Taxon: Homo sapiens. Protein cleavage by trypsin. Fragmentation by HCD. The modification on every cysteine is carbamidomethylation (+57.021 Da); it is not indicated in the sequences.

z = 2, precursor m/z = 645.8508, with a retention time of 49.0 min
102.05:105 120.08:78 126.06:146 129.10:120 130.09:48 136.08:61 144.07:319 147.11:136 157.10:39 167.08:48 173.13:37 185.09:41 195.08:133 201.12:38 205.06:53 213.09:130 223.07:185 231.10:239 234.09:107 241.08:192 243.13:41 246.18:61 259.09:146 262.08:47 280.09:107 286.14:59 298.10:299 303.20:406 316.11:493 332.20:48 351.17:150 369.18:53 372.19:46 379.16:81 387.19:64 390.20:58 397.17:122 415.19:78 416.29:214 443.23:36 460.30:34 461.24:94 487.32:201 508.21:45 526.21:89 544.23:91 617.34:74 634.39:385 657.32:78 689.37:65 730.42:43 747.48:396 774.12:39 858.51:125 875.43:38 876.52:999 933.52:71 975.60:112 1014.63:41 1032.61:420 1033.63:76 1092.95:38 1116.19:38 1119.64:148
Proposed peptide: [Acetyl]-ESGVELFAIGVK
Estimated confidence: 99%
Modified residues: acetylation on the N-terminus; Precursor mass error: +0.3 ppm; Explained intensity: 75%; Backbone bonds with an ion: 11 of 11; Taxon: Homo sapiens; Order not shown by the fragments: none
Fragment assignments:
- y8, 876.52
- b3, 316.11
- y10, 1032.61
- y3, 303.20
- y7, 747.48
- y6, 634.39
- a1, 144.07
- b3-H2O, 298.10
- a2, 231.10
- y4, 416.29
- y5, 487.32
- b2-H2O, 241.08
- y11, 1119.64
- b2, 259.09
- y1, 147.11
- y8-H2O, 858.51
- b4-H2O, 397.17
- y1-H2O, 129.10
- y9, 975.60
- immonium E, 102.05
- internal ELFA, 461.24
- b5, 544.23
- b5-H2O, 526.21
- b4, 415.19
- immonium F, 120.08
- a4, 387.19
- y2, 246.18
- internal GVE, 286.14
- internal ELF, 390.20
- internal LFA, 332.20
- y1-NH3, 130.09
- internal ELF-H2O, 372.19
- internal EL, 243.13
- internal GV, 157.10